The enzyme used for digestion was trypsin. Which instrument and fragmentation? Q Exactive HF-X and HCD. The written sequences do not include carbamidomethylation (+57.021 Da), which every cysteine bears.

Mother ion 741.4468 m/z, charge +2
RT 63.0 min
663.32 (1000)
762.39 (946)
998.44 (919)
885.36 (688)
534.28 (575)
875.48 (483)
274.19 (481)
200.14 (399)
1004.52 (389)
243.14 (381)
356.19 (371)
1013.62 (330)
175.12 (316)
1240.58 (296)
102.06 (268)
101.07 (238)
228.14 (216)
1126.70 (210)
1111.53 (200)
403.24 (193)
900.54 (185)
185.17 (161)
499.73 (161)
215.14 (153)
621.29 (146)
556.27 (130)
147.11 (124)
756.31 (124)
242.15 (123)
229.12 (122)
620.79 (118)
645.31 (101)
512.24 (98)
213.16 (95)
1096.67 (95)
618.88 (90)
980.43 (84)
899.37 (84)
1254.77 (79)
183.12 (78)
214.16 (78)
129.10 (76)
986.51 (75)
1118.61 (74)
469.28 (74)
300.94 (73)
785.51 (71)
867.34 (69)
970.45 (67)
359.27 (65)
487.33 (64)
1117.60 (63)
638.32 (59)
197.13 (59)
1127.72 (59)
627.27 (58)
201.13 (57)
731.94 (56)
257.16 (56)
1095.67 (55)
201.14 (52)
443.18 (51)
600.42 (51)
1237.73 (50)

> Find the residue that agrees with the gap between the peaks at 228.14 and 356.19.
Peak-to-peak difference 128.05; matches glutamine (Q), residue mass 128.06.

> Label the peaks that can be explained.
101.07 = imm. Q | 129.10 = y1-H2O+ | 147.11 = y1+ | 200.14 = a2+ | 201.14 = a2+ M+1 | 228.14 = b2+ | 356.19 = b3+ | 359.27 = y3+ | 469.28 = b4+ | 487.33 = y4+ | 600.42 = y5+ | 618.88 = y11-H2O++ | 785.51 = y7+ | 900.54 = y8+ | 1013.62 = y9+ | 1126.70 = y10+ | 1237.73 = y11-NH3+ | 1254.77 = y11+

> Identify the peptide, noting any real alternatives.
{"NLQILDNALQLVK": 0.90, "NLQILDNAIQLVK": 0.05}
Leucine and isoleucine cannot be told apart here.

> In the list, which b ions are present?
b2, b3 and b4.

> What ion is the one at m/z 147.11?
The ion observed at m/z 147.11 is y1+. It represents the last residue (K), charge 1+.

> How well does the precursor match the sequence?
theoretical_mz=741.4379; error=+11.9 ppm.

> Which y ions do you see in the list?
y1, y3, y4, y5, y7, y8, y9, y10 and y11.